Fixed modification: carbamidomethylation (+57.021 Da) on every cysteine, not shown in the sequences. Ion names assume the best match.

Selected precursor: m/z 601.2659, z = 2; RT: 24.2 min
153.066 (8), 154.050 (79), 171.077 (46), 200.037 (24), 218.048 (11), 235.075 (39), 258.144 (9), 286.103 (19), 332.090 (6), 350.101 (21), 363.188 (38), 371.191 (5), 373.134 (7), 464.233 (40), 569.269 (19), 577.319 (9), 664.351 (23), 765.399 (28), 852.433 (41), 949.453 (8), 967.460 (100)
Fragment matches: y3 +SEK (363.19); y4 +T (464.23); y5 +L (577.32); y6 +S (664.35); y7 +T (765.40); y8 +S (852.43); y9 +D (967.46); b2 +SM[+15.9949] (235.08); b3 +D (350.10); y2-H2O (258.14); y9-H2O (949.45); b2-CH4SO (171.08); b3-CH4SO (286.10); b3-H2O (332.09); b4-CH4SO (373.13); prec-CH4SO(2+) (569.27)
Top candidate: SM[+15.9949]DSTSLTSEK
Confidence: near certain
Modified residues: oxidation on M2 | Mass error: -0.6 ppm | Explained intensity: 78% | Neutral mass: 1200.517 Da | Residues the ladder does not order: S1-M2, S9-K11

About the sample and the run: The proteins were cleaved with trypsin. Mass spectrometer used: Q Exactive.